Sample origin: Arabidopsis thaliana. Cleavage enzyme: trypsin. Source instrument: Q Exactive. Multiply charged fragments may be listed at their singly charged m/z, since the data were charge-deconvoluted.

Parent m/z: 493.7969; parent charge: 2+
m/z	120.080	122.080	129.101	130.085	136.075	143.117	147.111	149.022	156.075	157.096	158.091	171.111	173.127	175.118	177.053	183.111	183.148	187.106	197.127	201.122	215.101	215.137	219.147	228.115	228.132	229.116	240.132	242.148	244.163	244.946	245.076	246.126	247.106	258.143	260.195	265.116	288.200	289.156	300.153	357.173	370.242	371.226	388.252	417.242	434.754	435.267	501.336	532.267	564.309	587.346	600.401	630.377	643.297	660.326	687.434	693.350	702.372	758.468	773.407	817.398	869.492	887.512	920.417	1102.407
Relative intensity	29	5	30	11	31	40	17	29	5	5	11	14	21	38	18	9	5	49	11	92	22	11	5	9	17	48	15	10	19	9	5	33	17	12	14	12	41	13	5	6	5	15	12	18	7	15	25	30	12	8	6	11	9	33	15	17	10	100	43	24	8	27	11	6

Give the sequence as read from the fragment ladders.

Precursor record: m/z 493.7969 | charge 2+ | neutral mass 985.579 Da.

y ladder from the C-terminus, baseline water + proton = 19.018:
y1 147.111: +128.093 = K
y2 260.195: +113.084 = L/I
y3 388.252: +128.057 = Q
y4 501.336: +113.084 = L/I
y5 600.401: +99.065 = V
y6 687.434: +87.033 = S
y7 758.468: +71.034 = A
y8 887.512: +129.044 = E
MH+ - last y ion: 99.07 = V

For the b series, read from the N-terminus and start from a proton (1.007):
b2 229.116: +228.109 = a gap that fits D + L/I, or E + V, or M + P (order open)
b3 300.153: +71.037 = A

Peptide matched to the spectrum: VEASVLQLK, computed mass 985.581 Da. These steps cannot tell L from I.

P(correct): 99%
Labelled peaks: 758.468 -> y7, 201.122 -> a2, 229.116 -> b2, 129.101 -> y1-18, 887.512 -> y8, 501.336 -> y4, 147.111 -> y1, 687.434 -> y6, 371.226 -> y3-17, 240.132 -> internal ASV-18, 260.195 -> y2, 388.252 -> y3, 258.143 -> internal ASV, 130.085 -> y1-17, 600.401 -> y5, 370.242 -> y3-18, 300.153 -> b3